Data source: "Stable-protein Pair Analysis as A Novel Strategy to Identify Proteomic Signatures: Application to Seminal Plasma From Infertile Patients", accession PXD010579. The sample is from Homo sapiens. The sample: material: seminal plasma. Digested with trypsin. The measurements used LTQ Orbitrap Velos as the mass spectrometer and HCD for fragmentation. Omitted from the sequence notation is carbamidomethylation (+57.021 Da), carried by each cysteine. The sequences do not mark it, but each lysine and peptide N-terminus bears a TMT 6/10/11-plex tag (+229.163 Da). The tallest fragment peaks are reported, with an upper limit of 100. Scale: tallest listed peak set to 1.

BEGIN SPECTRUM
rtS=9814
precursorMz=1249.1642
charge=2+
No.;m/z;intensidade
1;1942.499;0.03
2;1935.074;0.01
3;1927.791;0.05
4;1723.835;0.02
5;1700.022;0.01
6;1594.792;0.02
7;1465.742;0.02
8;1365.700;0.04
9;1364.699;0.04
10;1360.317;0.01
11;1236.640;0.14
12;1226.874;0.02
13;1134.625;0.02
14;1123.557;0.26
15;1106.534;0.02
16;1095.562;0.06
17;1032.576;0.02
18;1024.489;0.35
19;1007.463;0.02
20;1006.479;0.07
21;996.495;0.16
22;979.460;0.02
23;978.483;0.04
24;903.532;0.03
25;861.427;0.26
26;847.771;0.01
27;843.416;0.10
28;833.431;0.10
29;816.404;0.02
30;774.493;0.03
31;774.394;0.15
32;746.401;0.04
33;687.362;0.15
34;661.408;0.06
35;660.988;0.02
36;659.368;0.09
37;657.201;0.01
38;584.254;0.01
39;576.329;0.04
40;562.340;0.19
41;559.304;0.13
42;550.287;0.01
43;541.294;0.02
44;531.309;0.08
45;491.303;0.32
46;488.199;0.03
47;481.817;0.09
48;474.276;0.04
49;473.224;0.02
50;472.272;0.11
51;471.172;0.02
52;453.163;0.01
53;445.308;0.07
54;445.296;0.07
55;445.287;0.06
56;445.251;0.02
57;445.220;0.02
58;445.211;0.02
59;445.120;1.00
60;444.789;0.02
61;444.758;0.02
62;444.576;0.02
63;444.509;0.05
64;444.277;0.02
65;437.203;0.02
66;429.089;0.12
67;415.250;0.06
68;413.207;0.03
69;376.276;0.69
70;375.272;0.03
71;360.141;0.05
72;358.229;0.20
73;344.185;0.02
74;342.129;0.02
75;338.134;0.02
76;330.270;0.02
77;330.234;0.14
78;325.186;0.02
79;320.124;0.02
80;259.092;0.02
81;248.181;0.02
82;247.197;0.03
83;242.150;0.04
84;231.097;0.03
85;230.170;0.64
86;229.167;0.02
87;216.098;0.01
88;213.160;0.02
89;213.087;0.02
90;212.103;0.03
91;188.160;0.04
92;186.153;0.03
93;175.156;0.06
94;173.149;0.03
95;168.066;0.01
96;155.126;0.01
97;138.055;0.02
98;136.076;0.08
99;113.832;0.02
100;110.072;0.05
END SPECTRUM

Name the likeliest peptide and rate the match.
QGGSQSSYVLQTEELVAN[Deamidated]K (confidence 99%)

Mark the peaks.
376.28 y1; 491.30 y2; 562.34 y3; 661.41 y4; 774.49 y5; 903.53 y6; 1032.58 y7; 358.23 b1; 415.25 b2; 472.27 b3; 559.30 b4; 687.36 b5; 774.39 b6; 861.43 b7; 1024.49 b8; 1123.56 b9; 1236.64 b10; 1364.70 b11; 1465.74 b12; 1594.79 b13; 1723.84 b14; 474.28 y2-17; 541.29 b4-18; 843.42 b7-18; 1006.48 b8-18; 1007.46 b8-17; 1106.53 b9-17; 330.23 a1; 444.28 a3; 531.31 a4; 659.37 a5; 746.40 a6; 833.43 a7; 996.50 a8; 1095.56 a9; 213.09 int(TE-18); 213.16 int(VL); 216.10 int(SQ); 231.10 int(TE); 242.15 int(LQ); 259.09 int(EE); 320.12 int(SSY-18); 338.13 int(SSY); 342.13 int(TEE-18); 360.14 int(TEE); 437.20 int(SSYV); 473.22 int(TEEL); 488.20 int(QTEE); 136.08 immonium Y; 230.17 whole tag; 1365.70 b11 13C

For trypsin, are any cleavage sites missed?
Zero.

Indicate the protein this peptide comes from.
Semenogelin-1 (SEMG1, P04279), residues 187 to 205.

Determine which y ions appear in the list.
y1, y2, y3, y4, y5, y6 and y7.